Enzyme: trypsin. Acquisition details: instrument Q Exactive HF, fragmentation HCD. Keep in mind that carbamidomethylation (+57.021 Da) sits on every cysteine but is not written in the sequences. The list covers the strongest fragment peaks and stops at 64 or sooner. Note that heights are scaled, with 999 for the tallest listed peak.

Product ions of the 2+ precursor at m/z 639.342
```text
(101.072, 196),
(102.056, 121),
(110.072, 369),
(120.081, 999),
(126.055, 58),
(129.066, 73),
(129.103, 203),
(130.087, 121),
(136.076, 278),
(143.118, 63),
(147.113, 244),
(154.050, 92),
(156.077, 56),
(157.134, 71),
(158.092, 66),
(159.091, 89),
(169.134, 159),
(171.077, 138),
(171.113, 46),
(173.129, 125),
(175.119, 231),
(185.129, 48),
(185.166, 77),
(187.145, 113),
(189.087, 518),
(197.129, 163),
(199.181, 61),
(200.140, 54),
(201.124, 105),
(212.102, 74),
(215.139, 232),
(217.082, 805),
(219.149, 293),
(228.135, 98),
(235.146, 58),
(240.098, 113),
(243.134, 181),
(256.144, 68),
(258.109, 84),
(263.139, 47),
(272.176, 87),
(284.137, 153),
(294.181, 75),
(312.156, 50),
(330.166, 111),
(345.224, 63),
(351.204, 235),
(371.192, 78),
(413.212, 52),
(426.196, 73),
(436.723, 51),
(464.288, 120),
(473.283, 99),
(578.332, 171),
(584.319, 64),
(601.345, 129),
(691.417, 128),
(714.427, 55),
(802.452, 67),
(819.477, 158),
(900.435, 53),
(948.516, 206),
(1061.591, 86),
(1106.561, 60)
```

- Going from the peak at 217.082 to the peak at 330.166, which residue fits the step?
  It works out to 113.084, which fits leucine or isoleucine (L/I) (residue mass 113.084).

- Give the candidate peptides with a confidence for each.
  {"SEIEQINIGFK": 0.99}

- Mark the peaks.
  y1 = 147.113, y2 = 294.181, y3 = 351.204, y4 = 464.288, y5 = 578.332, y6 = 691.417, y7 = 819.477, y8 = 948.516, y9 = 1061.591, b2 = 217.082, b3 = 330.166, y1-H2O = 129.103, y1-NH3 = 130.087, y7-NH3 = 802.452, b3-H2O = 312.156, a2 = 189.087, internal IG-CO = 143.118, internal IG = 171.113, internal IN-CO = 200.140, internal EI-CO = 215.139, internal IN = 228.135, internal EQ-H2O = 240.098, internal EI = 243.134, internal EQ = 258.109, internal IEQ = 371.192, immonium Q = 101.072, immonium E = 102.056, immonium F = 120.081

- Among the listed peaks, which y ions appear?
  y1, y2, y3, y4, y5, y6, y7, y8 and y9.